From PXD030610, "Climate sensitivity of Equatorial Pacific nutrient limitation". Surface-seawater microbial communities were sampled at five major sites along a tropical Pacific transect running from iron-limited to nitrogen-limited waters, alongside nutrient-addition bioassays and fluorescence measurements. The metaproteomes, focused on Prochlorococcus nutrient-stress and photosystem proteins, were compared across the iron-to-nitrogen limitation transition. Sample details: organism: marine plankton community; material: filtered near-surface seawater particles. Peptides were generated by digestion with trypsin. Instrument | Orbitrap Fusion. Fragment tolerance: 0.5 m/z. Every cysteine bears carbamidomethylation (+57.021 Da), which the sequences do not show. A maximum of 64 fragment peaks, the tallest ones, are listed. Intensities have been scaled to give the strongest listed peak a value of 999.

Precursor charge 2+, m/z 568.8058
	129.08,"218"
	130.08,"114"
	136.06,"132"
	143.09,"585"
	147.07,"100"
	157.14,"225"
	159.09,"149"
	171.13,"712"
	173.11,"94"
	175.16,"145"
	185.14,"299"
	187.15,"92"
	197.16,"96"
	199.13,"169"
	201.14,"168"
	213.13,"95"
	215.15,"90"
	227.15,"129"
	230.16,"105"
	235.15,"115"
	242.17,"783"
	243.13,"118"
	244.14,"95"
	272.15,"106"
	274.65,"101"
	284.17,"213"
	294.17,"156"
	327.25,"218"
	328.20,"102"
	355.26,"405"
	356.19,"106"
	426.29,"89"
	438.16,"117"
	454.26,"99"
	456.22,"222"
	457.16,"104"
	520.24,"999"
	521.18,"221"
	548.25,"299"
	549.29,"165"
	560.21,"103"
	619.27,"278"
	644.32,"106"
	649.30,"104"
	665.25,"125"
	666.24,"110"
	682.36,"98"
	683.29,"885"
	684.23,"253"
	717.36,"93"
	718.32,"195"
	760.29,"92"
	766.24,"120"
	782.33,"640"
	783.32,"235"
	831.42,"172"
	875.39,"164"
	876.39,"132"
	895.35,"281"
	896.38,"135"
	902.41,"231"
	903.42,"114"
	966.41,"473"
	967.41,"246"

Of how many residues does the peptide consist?
Number of residues: 10.

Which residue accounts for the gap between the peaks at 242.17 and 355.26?
Gap: 113.09 | Match: leucine or isoleucine (L/I) | Residue mass: 113.08

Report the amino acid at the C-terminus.
K, that is, lysine.

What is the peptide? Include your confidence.
1. AVALVYPEM(+15.99)K	99%

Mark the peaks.
520.24 [y(4)]; 683.29 [y(5)]; 242.17 [b(3)]; 171.13 [b(2)]; 782.33 [y(6)]; 143.09 [a(2)]; 966.41 [y(8)]; 355.26 [b(4)]; 895.35 [y(7)]; 684.23 [y(5) iso1]; 967.41 [y(8) iso1]; 783.32 [y(6) iso1]; 521.18 [y(4) iso1]; 327.25 [a(4)]; 129.08 [y(1)-H2O]; 294.17 [y(2)]; 896.38 [y(7) iso1]; 136.06 [imm. Y]; 665.25 [y(5)-H2O]; 356.19 [b(4) iso1]; 147.07 [y(1)]; 454.26 [b(5)]

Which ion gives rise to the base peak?
You are looking at y(4) at m/z 520.24, which corresponds to the last 4 residues (PEMK), charge 1+.

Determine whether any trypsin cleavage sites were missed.
There are none.

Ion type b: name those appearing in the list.
b2, b3, b4 and b5.

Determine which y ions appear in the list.
y1, y2, y4, y5, y6, y7 and y8.